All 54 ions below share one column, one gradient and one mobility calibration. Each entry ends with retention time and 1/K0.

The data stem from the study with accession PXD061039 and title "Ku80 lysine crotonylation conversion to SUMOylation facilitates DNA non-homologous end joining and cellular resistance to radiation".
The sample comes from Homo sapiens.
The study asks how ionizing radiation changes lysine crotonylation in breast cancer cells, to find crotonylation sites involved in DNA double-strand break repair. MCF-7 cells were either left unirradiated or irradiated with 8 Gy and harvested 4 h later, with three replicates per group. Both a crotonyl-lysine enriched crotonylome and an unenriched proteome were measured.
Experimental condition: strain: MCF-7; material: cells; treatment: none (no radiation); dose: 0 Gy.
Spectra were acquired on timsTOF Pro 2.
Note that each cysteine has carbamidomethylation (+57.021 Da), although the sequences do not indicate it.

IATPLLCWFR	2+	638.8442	76.4	0.929
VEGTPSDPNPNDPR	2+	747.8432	7.7	0.975
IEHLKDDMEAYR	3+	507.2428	12.1	0.830
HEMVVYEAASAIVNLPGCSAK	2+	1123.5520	61.5	1.266
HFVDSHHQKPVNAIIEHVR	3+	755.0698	12.2	0.950
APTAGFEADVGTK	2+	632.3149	19.1	0.931
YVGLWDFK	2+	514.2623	53.7	0.846
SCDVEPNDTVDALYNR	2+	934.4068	35.3	1.120
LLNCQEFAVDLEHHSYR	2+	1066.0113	39.6	1.212
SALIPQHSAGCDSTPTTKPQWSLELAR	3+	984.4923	41.4	1.067
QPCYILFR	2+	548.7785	40.1	0.898
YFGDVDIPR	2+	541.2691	37.1	0.867
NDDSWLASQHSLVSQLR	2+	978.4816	46.6	1.177
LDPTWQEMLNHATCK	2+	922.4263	47.3	1.148
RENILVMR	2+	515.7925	13.1	0.861
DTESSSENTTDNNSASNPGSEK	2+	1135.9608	5.6	1.174
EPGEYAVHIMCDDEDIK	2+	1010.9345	37.9	1.182
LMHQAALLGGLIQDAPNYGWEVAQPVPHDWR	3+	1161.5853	75.9	1.100
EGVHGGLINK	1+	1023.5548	6.1	1.105
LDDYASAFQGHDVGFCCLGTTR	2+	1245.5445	51.9	1.311
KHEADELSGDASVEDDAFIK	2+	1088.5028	29.9	1.209
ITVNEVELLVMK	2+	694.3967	68.4	1.021
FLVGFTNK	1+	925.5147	33.8	1.175
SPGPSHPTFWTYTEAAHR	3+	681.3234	26.2	0.939
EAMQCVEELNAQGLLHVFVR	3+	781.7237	76.4	1.057
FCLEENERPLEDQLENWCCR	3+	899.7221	57.0	0.970
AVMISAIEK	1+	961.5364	24.0	1.140
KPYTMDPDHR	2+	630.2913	0.1	0.910
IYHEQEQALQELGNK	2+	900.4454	21.9	1.128
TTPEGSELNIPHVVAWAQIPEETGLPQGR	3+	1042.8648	71.3	1.081
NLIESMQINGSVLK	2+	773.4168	55.3	1.038
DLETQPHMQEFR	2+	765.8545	22.1	1.041
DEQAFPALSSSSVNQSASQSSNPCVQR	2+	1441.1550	38.6	1.343
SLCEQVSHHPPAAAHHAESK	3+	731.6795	4.3	0.958
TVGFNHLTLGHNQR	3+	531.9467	14.6	0.853
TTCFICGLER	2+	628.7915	33.7	0.924
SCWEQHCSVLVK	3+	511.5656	16.5	0.825
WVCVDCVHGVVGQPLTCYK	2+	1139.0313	47.2	1.253
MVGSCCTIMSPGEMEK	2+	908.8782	31.6	1.114
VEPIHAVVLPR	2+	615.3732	28.0	0.944
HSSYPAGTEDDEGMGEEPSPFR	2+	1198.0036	28.7	1.238
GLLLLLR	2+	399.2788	57.8	0.789
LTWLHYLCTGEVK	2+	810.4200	50.6	1.087
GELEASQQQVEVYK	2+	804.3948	22.2	1.056
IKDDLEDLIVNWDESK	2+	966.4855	68.3	1.142
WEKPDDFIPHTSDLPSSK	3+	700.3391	39.8	0.888
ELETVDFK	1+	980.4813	24.2	1.186
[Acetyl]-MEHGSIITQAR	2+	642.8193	22.9	0.962
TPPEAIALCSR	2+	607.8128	22.8	0.905
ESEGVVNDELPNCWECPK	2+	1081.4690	43.7	1.170
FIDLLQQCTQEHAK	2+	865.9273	34.3	1.141
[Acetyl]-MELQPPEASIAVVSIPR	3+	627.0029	80.1	0.929
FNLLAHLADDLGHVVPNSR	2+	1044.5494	73.2	1.311
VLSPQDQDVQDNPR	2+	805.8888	12.2	1.048